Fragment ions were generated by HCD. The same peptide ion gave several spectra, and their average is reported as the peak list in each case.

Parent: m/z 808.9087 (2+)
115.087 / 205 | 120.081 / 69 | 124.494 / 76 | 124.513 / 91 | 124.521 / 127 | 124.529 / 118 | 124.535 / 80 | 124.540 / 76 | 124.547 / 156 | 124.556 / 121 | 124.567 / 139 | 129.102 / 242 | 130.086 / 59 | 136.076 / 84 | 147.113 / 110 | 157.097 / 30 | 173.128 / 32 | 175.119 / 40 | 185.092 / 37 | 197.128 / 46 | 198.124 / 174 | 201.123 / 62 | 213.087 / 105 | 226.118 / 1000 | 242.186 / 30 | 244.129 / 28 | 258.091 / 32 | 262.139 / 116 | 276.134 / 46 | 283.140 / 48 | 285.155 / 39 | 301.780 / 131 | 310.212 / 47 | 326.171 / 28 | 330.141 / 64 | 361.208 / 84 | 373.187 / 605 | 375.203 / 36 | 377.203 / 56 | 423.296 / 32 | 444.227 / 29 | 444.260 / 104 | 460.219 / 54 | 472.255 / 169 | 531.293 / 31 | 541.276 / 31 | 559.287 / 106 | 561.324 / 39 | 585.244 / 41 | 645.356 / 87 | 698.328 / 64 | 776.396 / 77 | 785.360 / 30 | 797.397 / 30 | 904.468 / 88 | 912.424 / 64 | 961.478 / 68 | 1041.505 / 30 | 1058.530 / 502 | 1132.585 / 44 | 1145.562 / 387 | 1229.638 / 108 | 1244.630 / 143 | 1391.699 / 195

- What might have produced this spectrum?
  PQFVSPGQMGNIVDK
ID confidence: confident, 99%

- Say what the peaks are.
    147.113 y(1)
  262.139 y(2)
  361.208 y(3)
  645.356 y(6)
  776.396 y(7)
  961.478 y(9)
  1058.530 y(10)
  1145.562 y(11)
  1244.630 y(12)
  1391.699 y(13)
  226.118 b(2)
  373.187 b(3)
  472.255 b(4)
  559.287 b(5)
  129.102 y(1)-H2O
  130.086 y(1)-NH3
  244.129 y(2)-H2O
  1041.505 y(10)-NH3
  541.276 b(5)-H2O
  198.124 a(2)
  444.260 a(4)
  531.293 a(5)
  157.097 internal-SP-CO
  185.092 internal-SP
  276.134 internal-QF
  283.140 internal-PGQ
  285.155 internal-GNI
  375.203 internal-QFV
  585.244 internal-PGQMGN
  120.081 imm(F)

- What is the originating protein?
  2-dehydro-3-deoxyphosphooctonate aldolase (kdsA, P0A715), residues 140 to 154.

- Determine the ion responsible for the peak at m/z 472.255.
  m/z 472.255 corresponds to b(4), i.e. the first 4 residues (PQFV), charge 1+.

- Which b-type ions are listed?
  b2, b3, b4 and b5.